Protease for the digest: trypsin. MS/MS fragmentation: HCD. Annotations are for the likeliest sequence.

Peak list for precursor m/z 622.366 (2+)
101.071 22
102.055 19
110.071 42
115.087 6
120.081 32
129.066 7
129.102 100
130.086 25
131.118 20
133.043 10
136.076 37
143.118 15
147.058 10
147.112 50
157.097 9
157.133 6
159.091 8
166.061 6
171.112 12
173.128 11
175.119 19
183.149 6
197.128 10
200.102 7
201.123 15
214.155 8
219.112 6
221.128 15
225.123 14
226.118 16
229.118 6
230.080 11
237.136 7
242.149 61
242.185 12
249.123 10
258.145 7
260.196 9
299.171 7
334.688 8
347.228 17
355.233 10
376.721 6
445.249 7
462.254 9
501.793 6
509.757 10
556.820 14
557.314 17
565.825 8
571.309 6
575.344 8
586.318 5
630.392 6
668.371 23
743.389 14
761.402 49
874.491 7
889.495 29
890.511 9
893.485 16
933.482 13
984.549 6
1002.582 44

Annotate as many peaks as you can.
101.07 is imm Q, 102.06 is imm E, 129.10 is y1-H2O+, 130.09 is y1-NH3+, 147.11 is y1+, 214.16 is a2+, 225.12 is b2-NH3+, 242.15 is b2+, 242.19 is y2-H2O+, 260.20 is y2+, 347.23 is y3+, 355.23 is b3+, 445.25 is y8++, 462.25 is y4+, 501.79 is y9++, 556.82 is y10-H2O++, 557.31 is y10-NH3++, 565.83 is y10++, 575.34 is y5+, 743.39 is y7-H2O+, 761.40 is y7+, 889.50 is y8+, 1002.58 is y9+

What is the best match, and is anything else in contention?
1. IQLKGELDSLK - firm, 99%

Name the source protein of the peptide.
Coiled-coil domain-containing protein 39 (CCDC39, Q9UFE4), residues 305 to 315.

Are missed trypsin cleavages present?
Missed after K4; count 1.